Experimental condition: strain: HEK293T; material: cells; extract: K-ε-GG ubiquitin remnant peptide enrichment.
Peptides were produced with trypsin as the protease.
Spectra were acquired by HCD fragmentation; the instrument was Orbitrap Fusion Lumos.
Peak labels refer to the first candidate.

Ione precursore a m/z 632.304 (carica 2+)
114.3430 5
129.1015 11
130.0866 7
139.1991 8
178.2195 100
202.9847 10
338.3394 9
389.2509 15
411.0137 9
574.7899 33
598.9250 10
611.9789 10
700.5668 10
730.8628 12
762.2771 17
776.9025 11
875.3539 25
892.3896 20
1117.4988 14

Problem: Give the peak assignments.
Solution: y2 +K[GG]K (389.25), y8^2+ (574.79), b6 (762.28), b7 +L (875.35), b8 +K[GG] (1117.50), y1-H2O (129.10), y1-NH3 (130.09)

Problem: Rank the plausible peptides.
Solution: DRDMDELK[GG]K
How sure: firm

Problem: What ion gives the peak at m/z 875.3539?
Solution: m/z 875.3539 represents b7, namely the first 7 residues (DRDMDEL), charge 1+.

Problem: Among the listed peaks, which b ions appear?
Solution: b6, b7 and b8.

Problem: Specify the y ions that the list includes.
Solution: y2 and y8.

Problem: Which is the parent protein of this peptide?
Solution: Sodium/potassium-transporting ATPase subunit alpha-1 (ATP1A1, P05023), residues 29 to 37.